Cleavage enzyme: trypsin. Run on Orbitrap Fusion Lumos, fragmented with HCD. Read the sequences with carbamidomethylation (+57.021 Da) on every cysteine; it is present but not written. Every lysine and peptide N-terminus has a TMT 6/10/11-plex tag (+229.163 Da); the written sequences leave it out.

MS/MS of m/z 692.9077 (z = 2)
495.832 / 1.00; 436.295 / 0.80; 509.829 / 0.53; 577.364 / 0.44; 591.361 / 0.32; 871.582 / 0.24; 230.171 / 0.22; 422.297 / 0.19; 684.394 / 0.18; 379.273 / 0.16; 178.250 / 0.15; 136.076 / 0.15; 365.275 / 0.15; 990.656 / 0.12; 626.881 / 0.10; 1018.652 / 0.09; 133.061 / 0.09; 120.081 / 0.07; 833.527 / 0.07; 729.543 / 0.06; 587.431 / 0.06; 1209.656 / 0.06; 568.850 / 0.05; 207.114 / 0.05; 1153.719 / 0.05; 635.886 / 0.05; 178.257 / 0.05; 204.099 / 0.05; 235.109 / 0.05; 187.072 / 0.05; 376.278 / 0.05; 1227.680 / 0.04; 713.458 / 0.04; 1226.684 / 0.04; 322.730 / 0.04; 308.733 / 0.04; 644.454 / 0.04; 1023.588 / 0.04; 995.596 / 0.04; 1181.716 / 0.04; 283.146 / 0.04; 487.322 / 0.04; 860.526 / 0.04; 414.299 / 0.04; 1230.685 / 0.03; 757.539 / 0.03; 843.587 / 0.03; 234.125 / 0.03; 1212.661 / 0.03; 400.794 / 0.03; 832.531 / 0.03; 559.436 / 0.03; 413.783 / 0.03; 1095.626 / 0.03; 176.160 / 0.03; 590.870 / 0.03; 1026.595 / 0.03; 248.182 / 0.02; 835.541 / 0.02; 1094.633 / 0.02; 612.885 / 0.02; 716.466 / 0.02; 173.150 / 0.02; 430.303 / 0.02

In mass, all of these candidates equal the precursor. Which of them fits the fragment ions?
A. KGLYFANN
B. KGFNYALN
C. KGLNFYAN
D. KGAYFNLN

C, which is KGLNFYAN. How many b and y ions does each candidate match? 5 for A, 4 for B, 12 for C and 4 for D.

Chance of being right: 0.99
Peak labels:
133.061: y1
204.099: y2
587.431: b1
644.454: b2
757.539: b3
871.582: b4
436.295: b4(2+)
1018.652: b5
509.829: b5(2+)
1181.716: b6
591.361: b6(2+)
626.881: b7(2+)
187.072: y2-NH3
559.436: a1
729.543: a3
843.587: a4
990.656: a5
1153.719: a6
684.394: precursor-NH3(2+)
207.114: internal-YA-CO
235.109: internal-YA
120.081: F immonium
136.076: Y immonium
230.171: cleaved tag